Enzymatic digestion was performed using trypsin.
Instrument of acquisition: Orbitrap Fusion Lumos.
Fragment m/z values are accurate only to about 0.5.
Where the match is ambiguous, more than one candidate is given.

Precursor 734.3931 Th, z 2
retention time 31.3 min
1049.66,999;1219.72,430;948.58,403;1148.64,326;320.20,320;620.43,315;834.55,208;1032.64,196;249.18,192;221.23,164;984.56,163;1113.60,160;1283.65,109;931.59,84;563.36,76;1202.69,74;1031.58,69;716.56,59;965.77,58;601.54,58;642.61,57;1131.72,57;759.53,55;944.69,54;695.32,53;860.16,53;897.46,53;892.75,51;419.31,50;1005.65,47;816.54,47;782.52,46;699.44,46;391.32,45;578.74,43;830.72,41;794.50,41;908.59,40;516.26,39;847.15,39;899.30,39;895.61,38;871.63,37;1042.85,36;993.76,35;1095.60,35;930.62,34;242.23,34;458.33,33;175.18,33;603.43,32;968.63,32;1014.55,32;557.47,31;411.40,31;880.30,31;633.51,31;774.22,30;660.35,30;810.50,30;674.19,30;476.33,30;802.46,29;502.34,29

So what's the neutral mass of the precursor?
With 1.00728 as the proton mass, (m/z − 1.00728) × 2 = 1466.772 Da.

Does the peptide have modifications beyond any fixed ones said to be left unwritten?
Nope.

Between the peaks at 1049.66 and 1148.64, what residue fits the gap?
Observed difference: 98.98. Matching residue: valine (V). Residue mass: 99.07.

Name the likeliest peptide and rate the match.
TFAVTNTLGSTVTR
Estimated confidence: confident, 99%

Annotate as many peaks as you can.
175.18 y1; 476.33 y4; 563.36 y5; 620.43 y6; 834.55 y8; 948.58 y9; 1049.66 y10; 1148.64 y11; 1219.72 y12; 249.18 b2; 320.20 b3; 419.31 b4; 458.33 y4-H2O; 603.43 y6-NH3; 816.54 y8-H2O; 930.62 y9-H2O; 931.59 y9-NH3; 1031.58 y10-H2O; 1032.64 y10-NH3; 1131.72 y11-NH3; 1202.69 y12-NH3; 502.34 b5-H2O; 221.23 a2; 391.32 a4

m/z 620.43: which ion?
That peak, m/z 620.43, is y6: the last 6 residues (GSTVTR), charge 1+.

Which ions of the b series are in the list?
b2, b3 and b4.

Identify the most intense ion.
m/z 1049.66 is due to y10, that is, the last 10 residues (TNTLGSTVTR), charge 1+.

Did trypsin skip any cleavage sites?
None were missed.